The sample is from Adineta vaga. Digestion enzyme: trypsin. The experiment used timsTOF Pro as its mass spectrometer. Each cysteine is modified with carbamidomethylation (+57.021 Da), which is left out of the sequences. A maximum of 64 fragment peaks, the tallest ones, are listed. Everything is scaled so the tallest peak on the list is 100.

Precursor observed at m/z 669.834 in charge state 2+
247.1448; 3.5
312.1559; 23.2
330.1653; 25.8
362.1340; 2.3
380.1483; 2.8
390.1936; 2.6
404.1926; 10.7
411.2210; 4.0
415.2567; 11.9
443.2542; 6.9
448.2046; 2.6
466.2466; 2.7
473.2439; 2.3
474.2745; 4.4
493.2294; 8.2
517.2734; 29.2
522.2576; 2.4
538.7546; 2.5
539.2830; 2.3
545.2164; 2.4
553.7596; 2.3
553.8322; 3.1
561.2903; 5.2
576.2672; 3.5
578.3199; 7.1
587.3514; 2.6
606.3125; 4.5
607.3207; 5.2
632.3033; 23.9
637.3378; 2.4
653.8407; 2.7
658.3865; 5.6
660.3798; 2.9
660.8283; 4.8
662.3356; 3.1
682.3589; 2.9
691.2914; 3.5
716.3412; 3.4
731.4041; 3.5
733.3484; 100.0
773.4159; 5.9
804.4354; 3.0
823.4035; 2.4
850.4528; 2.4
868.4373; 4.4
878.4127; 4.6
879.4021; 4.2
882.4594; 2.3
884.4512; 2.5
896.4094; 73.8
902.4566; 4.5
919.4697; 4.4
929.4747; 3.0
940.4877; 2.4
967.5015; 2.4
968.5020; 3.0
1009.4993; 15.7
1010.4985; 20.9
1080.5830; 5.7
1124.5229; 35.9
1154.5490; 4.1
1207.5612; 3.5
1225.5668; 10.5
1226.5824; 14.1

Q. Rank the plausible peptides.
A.
1. ITDLYTDLGDGR	0.99

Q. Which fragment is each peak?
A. 312.1559 -> b3-18; 330.1653 -> b3; 362.1340 -> internal YTD-18; 380.1483 -> internal YTD; 404.1926 -> y4; 415.2567 -> a4; 443.2542 -> b4; 493.2294 -> internal TDLY; 517.2734 -> y5; 553.7596 -> y10-18^2; 578.3199 -> a5; 606.3125 -> b5; 632.3033 -> y6; 660.8283 -> precursor-18^2; 733.3484 -> y7; 878.4127 -> y8-18; 896.4094 -> y8; 1009.4993 -> y9; 1124.5229 -> y10; 1207.5612 -> y11-18; 1225.5668 -> y11

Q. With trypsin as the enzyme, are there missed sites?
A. No.